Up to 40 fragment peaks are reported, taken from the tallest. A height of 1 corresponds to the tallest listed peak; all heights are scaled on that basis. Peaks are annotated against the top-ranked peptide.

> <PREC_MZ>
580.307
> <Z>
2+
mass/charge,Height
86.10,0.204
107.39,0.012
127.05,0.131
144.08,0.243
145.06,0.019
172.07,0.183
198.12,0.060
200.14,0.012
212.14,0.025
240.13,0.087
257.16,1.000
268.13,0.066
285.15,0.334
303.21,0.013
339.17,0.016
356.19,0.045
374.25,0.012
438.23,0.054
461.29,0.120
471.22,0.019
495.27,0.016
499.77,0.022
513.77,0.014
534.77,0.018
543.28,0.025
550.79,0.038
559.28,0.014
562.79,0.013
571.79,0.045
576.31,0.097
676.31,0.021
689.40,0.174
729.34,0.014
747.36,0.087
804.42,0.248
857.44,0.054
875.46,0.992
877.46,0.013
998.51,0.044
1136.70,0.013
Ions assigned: y2 +RK 303.21; y3 +A 374.25; y4 +S 461.29; y5 +D 576.31; y6 +L 689.40; y7 +D 804.42; y8 +A 875.46; y8(2+) 438.23; b1 +[+57.0215]-N 172.07; b2 +I 285.15; b3 +A 356.19; b4 +D 471.22; y5-17 559.28; y8-18 857.44; b2-17 268.13; b3-17 339.17; a1 144.08; a2 257.16; prec-17(2+) 571.79; immonium L/I 86.10
Potential peptides: {"[+57.0215]-NIADLDSARK": "65%"}

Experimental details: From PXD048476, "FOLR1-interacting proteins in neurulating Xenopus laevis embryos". The sample was taken from Xenopus laevis. The study asks how folate receptor 1 (FOLR1) acts during neural tube formation beyond its role in folate transport. FOLR1 was immunoprecipitated from lysates of neurulating Xenopus laevis embryos, and the co-precipitated proteins were identified by LC-MS/MS. Control immunoprecipitations used anti-GFP antibody or normal rabbit IgG. Stage 16 embryo lysates; FOLR1 immunoprecipitation with cross-linked protein G beads; short SDS-PAGE run; in-gel trypsin digestion; nanoLC C18 separation on Q Exactive Plus; top 15 HCD data-dependent acquisition; X! Tandem search. Proteins were digested with trypsin.